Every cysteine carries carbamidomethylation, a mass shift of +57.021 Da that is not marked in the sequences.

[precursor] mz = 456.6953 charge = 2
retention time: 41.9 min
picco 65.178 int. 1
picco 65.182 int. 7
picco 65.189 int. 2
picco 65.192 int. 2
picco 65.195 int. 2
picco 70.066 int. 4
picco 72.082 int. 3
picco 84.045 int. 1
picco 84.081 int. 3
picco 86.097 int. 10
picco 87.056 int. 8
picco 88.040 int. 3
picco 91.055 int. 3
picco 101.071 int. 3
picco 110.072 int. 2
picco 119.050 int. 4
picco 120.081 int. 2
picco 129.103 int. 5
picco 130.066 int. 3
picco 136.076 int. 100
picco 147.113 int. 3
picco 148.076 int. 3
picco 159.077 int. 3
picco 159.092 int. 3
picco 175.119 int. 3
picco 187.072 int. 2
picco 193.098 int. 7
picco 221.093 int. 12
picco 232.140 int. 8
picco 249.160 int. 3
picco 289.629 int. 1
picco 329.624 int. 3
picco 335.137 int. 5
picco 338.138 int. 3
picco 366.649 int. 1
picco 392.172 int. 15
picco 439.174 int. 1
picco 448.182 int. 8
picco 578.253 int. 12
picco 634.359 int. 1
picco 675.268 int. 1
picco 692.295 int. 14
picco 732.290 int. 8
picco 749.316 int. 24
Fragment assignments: 175.12 y1, 232.14 y2, 392.17 y3, 578.25 y4, 289.63 y4(2+), 692.30 y5, 749.32 y6, 221.09 b2, 335.14 b3, 675.27 y5-NH3, 338.14 y5-NH3(2+), 732.29 y6-NH3, 366.65 y6-NH3(2+), 193.10 a2, 448.18 precursor-NH3(2+), 87.06 imm N, 136.08 imm Y, 159.09 imm W
Peptide: YGNWCGR (almost certain, 99%)
Elemental formula: C39H53N13O11S | Theoretical neutral mass: 911.3708 Da | Backbone bonds with an ion: 6 of 6 | Neutral mass: 911.376 Da

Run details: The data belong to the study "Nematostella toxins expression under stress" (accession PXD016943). The sample comes from Nematostella vectensis. Three female polyps per tube frozen in liquid nitrogen, lysed in 8 M urea/400 mM ammonium bicarbonate, centrifuged, BCA assay; 10 µg protein analysed by LC-MS/MS on Q Exactive Plus, label-free quantification, technical triplicates. The sample: material: whole polyps (3 females pooled); strain: North Carolina population; treatment: control (20 °C, normal conditions). Protease used: trypsin. Peptides were fragmented with HCD.